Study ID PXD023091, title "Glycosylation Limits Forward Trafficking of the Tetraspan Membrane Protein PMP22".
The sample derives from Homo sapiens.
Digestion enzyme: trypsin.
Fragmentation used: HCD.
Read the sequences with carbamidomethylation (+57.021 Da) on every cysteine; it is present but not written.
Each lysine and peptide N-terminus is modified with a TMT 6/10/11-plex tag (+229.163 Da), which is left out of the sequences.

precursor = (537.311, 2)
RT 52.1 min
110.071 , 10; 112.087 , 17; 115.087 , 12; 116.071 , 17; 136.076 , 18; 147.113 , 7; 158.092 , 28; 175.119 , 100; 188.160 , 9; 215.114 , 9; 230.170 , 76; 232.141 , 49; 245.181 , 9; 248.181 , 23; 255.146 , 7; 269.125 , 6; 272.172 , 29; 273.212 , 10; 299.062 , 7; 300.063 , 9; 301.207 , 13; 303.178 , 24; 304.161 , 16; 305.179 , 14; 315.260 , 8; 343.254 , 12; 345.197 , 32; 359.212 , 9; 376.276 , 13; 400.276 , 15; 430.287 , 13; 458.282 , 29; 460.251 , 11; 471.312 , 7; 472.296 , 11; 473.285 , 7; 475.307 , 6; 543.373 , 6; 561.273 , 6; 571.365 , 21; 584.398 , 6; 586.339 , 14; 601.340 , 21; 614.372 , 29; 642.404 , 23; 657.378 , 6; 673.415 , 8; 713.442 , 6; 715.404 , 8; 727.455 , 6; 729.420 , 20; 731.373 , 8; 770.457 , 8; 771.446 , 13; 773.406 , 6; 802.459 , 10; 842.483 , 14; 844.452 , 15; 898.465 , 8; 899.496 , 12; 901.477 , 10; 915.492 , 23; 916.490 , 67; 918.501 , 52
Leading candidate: ELEQLGR
Certainty: tentative, 40%
Other candidates: ELELGAGR (speculative, 15%); anything else (tentative, 45%)
Ion assignments (first sequence): 112.087 -> immonium R-NH3 | 158.092 -> y1-NH3 | 175.119 -> y1 | 215.114 -> y2-NH3 | 230.170 -> cleaved tag | 232.141 -> y2 | 359.212 -> b1 | 472.296 -> b2 | 473.285 -> y4 | 601.340 -> b3 | 715.404 -> y6 | 842.483 -> b5 | 899.496 -> b6